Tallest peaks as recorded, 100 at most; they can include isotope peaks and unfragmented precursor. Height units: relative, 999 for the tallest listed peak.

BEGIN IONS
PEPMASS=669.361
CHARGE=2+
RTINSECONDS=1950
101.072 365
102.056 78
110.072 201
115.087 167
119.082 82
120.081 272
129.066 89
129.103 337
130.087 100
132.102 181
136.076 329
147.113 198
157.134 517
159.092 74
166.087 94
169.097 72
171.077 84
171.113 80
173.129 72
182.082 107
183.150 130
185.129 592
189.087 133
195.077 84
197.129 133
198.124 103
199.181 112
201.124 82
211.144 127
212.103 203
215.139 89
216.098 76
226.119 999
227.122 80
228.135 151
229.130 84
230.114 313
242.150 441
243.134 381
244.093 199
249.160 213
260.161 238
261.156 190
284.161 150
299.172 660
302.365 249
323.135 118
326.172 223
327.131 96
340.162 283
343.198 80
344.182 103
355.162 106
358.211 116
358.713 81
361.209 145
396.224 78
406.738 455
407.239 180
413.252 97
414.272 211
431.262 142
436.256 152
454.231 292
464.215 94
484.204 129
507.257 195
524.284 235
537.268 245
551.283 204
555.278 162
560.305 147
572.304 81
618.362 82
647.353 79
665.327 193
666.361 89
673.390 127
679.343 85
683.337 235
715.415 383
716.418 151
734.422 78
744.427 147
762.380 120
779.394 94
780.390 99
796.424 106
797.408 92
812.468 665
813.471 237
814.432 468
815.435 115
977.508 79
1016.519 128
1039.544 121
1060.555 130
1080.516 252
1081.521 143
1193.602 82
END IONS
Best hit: ALNPQPLDQTQL, 99%
Mods: none
Calculated mass: 1336.6987 Da
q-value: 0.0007
Identified fragments: 132.10 is y1+; 260.16 is y2+; 361.21 is y3+; 814.43 is y7+; 1039.54 is y9+; 185.13 is b2+; 299.17 is b3+; 396.22 is b4+; 524.28 is b5+; 734.42 is b7+; 977.51 is b9+; 242.15 is y2-H2O+; 243.13 is y2-NH3+; 343.20 is y3-H2O+; 344.18 is y3-NH3+; 796.42 is y7-H2O+; 797.41 is y7-NH3+; 507.26 is b5-NH3+; 157.13 is a2+; 326.17 is int PLD; 340.16 is int NPQ; 436.26 is int PQPL; 454.23 is int QPLD; 551.28 is int PQPLD; 555.28 is int PLDQT; 679.34 is int PQPLDQ; 683.34 is int PLDQTQ; 101.07 is Q immonium; 815.44 is y7+ iso1

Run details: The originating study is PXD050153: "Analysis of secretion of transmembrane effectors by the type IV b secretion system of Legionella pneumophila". Sample source (organism): Legionella pneumophila. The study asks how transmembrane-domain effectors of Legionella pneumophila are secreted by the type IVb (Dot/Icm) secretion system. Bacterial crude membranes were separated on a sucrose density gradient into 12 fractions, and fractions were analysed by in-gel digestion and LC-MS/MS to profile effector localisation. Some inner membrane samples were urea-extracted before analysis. Cleaved with trypsin. The instrument in this experiment was Q Exactive; ions were fragmented by HCD.